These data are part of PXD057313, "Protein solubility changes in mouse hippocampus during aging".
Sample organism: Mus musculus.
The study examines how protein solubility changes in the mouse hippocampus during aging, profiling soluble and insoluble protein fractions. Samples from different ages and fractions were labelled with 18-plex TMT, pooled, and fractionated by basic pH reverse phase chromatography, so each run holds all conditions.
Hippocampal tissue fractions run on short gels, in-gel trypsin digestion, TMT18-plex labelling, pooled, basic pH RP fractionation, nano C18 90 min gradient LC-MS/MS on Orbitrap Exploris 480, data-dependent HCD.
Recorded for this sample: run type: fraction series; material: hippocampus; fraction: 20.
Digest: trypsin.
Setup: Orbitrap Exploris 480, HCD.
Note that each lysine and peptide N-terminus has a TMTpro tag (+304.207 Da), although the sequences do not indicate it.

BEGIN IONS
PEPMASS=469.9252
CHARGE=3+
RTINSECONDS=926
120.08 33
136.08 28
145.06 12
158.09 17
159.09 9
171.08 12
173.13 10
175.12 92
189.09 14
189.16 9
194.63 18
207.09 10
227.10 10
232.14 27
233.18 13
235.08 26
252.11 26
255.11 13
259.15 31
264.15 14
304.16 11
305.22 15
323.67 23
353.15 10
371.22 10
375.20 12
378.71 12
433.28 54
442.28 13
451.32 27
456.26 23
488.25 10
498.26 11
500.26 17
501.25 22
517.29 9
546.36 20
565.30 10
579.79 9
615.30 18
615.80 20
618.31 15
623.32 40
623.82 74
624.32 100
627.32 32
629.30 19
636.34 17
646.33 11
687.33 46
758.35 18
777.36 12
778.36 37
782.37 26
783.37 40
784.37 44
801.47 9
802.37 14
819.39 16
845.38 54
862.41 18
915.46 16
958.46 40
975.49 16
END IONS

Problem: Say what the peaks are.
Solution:
ion	m/z
y1	175.12
y2	232.14
y3²⁺	194.63
y4	517.29
y4²⁺	259.15
y5	646.33
y5²⁺	323.67
y7	862.41
y8	975.49
y8²⁺	488.25
b1	433.28
b2	546.36
y1-NH3	158.09
y3-NH3	371.22
y4-NH3	500.26
y5-NH3	629.30
y6-NH3	758.35
y7-NH3	845.38
y8-NH3	958.46
tag ion	305.22

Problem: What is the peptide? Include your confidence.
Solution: QLSEEERGR
Certainty: 99%

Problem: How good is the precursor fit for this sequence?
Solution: The m/z calculates to 469.9219, so the error is +7.0 ppm.

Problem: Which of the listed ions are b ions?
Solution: b1 and b2.